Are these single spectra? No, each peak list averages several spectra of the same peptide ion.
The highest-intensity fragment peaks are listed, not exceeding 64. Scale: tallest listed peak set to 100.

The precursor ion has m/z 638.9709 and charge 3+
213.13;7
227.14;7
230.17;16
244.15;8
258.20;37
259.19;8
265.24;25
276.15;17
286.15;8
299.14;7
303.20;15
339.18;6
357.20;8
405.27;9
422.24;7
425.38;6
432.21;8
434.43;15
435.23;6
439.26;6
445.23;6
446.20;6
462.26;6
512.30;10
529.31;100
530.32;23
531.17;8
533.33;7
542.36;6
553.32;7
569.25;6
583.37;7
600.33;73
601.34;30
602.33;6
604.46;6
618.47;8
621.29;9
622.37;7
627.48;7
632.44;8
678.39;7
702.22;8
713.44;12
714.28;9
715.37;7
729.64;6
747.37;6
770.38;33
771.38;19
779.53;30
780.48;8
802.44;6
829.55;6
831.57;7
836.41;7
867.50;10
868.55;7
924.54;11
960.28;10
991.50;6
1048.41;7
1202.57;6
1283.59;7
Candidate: AWFQVEDDGPGIAPEQR (confidence 99%)
Formula: C85H123N23O28
Calculated mass: 1913.8908 Da
Share of listed intensity explained: 65%
Bonds covered: 12 of 16
Protein: Sensor histidine kinase EnvZ (envZ, P0AEJ4)
Location: 367-383
Protein's organism: Escherichia coli
Residues whose order the peaks leave open: A1-W2, E6-D8, Q16-R17
Marked peaks:
y2 +QR 303.20
y3 +E 432.21
y4 +P 529.31
y4++ 265.24
y5 +A 600.33
y6 +I 713.44
y6++ 357.20
y7 +G 770.38
y8 +P 867.50
y8++ 434.43
y9 +G 924.54
y12 +EDD 1283.59
y15++ +FQV 829.55
b2 +AW 258.20
b3 +F 405.27
b4 +Q 533.33
b5 +V 632.44
b8 +EDD 991.50
b9 +G 1048.41
b11 +PG 1202.57
y2-NH3 286.15
y4-NH3 512.30
y5-NH3 583.37
a2 230.17
y4 iso1 530.32
y5 iso1 601.34
y7 iso1 771.38
y8 iso1 868.55

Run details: The biological material was derived from Escherichia coli. The fragmentation method was HCD. Fragments were measured at unit resolution, so match them within 0.5 m/z.